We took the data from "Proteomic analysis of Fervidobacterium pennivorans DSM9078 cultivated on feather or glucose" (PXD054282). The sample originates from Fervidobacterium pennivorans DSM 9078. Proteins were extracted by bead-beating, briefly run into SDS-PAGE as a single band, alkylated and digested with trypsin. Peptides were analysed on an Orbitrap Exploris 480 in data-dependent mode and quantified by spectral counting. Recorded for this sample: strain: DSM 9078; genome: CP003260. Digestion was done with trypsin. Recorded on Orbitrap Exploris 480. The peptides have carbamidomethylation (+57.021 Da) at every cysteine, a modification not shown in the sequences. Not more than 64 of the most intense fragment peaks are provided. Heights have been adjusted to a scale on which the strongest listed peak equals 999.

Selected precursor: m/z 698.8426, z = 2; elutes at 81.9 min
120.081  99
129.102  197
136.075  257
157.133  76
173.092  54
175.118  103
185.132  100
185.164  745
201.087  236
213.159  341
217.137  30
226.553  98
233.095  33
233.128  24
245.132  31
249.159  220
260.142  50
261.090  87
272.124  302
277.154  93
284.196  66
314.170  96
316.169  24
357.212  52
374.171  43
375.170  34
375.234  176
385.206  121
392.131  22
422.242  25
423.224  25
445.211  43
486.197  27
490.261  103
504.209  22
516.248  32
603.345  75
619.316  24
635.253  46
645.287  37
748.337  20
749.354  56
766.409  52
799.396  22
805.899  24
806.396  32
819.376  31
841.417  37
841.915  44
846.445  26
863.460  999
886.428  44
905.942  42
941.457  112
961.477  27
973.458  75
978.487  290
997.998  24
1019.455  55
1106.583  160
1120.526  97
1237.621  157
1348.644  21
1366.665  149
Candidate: YLFSSTFEQFK, 90%
Modifications: none
Chemical formula: C68H93N13O19
Share of listed intensity explained: 16%
Bonds covered: 5 of 10
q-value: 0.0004
Protein match: Uncharacterized protein (Ferpe_1999, H9UEV4)
Protein's organism: Fervidobacterium pennivorans
Residues the ladder does not order: Y1-L2, T6-E8, Q9-K11
Fragment ions: 120.081 = F immonium; 129.102 = y1-H2O; 136.075 = Y immonium; 249.159 = a2; 277.154 = b2; 422.242 = y3; 799.396 = y6; 886.428 = y7; 973.458 = y8; 1120.526 = y9
Probably co-isolated: VLAEALMEMKDPYIDTVR, charge 3, m/z 698.69; its peaks: 175.118 = y1; 213.159 = b2; 284.196 = b3; 375.234 = y3; 490.261 = y4; 603.345 = y5; 766.409 = y6; 863.460 = y7; 978.487 = y8; 1106.583 = y9; 1237.621 = y10; 1366.665 = y11